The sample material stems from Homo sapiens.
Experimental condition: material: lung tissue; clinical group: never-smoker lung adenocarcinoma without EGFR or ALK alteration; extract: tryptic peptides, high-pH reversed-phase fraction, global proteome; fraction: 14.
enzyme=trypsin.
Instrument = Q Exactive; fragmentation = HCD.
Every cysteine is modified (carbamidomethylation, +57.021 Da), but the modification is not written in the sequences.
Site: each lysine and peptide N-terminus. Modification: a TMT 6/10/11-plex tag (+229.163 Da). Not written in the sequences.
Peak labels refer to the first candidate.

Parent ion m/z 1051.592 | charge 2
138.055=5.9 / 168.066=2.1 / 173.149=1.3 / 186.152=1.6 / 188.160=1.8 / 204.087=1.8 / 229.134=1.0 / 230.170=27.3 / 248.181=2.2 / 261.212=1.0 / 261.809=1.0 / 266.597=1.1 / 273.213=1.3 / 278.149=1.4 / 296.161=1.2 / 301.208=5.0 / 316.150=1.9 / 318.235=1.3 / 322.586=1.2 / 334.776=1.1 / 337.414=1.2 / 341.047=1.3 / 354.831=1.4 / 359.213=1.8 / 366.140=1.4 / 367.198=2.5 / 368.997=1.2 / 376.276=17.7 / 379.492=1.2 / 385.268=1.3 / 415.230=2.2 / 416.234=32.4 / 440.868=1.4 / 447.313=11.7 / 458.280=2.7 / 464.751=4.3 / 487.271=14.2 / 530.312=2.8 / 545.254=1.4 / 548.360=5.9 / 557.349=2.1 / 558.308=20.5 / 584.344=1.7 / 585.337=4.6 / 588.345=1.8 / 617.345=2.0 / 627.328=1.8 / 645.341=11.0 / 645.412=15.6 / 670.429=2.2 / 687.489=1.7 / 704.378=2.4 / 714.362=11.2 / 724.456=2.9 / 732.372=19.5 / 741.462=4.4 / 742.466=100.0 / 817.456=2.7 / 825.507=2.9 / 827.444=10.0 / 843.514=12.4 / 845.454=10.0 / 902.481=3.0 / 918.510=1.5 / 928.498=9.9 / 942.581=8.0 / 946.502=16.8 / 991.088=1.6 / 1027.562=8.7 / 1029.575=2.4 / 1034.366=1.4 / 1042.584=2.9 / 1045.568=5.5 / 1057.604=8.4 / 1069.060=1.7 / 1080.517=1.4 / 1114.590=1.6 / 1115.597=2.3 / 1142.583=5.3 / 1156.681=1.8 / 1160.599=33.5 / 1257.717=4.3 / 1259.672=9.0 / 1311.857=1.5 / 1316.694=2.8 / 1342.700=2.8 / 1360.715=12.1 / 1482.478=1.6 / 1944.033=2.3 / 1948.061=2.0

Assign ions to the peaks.
y1 +K: 376.276
y2 +A: 447.313
y3 +T: 548.360
y4 +P: 645.412
y5 +P: 742.466
y6 +T: 843.514
y7 +V: 942.581
y8 +D: 1057.604
y9 +V: 1156.681
y10 +T: 1257.717
b1 +A: 301.208
b2 +D: 416.234
b3 +A: 487.271
b4 +A: 558.308
b5 +S: 645.341
b6 +S: 732.372
b7 +L: 845.454
b8 +T: 946.502
b9 +V: 1045.568
b10 +D: 1160.599
b11 +V: 1259.672
b12 +T: 1360.715
y5-H2O: 724.456
y6-H2O: 825.507
b5-H2O: 627.328
b6-H2O: 714.362
b7-H2O: 827.444
b8-H2O: 928.498
b9-H2O: 1027.562
b10-H2O: 1142.583
b12-H2O: 1342.700
a1: 273.213
a4: 530.312
a5: 617.345
a6: 704.378
a7: 817.456
a8: 918.510
parent-H2O 2+: 1042.584
int(TPP-H2O): 278.149
int(TPP): 296.161
int(TVD): 316.150
int(PPTA): 367.198
whole tag: 230.170

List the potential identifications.
ADAASSLTVDVTPPTAK (almost certain, 99%)